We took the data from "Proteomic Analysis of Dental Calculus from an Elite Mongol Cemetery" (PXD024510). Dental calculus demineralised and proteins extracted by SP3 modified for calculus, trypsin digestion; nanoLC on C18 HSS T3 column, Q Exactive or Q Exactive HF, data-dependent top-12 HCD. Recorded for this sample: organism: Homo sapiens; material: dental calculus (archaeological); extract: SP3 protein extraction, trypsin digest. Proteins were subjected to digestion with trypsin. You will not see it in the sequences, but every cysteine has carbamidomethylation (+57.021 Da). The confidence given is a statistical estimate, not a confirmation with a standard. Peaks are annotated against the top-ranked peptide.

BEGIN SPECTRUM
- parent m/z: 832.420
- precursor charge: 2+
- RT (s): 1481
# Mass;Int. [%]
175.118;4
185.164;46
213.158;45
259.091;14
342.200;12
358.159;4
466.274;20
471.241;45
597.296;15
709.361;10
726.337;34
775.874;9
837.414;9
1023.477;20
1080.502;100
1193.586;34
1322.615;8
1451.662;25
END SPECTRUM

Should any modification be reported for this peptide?
Nope.

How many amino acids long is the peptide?
Its length is 15 residues.

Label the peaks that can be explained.
466.27,y3 +RYK
709.36,y6 +GAD
837.41,y7 +Q
1023.48,y9 +GE
1080.50,y10 +G
1193.59,y11 +L
597.30,y11^2+
1322.62,y12 +E
1451.66,y13 +E
726.34,y13^2+
775.87,y14^2+ +V
213.16,b2 +IV
342.20,b3 +E
471.24,b4 +E
185.16,a2
259.09,internal EE
358.16,internal VEE

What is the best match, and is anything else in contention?
IVEELGGEQGADRYK
Conf.: 99%